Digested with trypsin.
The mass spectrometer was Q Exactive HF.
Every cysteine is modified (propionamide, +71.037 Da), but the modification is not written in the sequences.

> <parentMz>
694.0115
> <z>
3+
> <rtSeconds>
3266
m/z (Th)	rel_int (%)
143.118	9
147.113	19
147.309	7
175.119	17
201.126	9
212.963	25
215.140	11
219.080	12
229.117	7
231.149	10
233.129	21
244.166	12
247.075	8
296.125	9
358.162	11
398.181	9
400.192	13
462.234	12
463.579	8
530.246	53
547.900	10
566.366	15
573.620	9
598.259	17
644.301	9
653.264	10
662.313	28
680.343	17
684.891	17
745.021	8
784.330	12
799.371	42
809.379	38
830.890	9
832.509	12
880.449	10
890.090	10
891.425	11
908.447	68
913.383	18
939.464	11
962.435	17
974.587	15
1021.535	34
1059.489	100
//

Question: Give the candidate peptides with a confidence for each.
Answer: KFFQEEVIPYHAEWEK (almost certain)

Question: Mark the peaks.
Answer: 147.113: y1, 462.234: y3, 662.313: y5, 799.371: y6, 400.192: y6^2+, 962.435: y7, 1059.489: y8, 530.246: y8^2+, 680.343: b5, 809.379: b6, 908.447: b7, 1021.535: b8, 644.301: y5-18, 891.425: b7-17, 229.117: internal EV, 358.162: internal EEV, 398.181: internal PYH, 598.259: internal PYHAE

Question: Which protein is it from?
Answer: Long-chain specific acyl-CoA dehydrogenase, mitochondrial (ACADL, A0AAA9U0U6), residues 69 to 84.

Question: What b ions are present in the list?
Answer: b5, b6, b7 and b8.

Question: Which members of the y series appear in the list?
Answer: y1, y3, y5, y6, y7 and y8.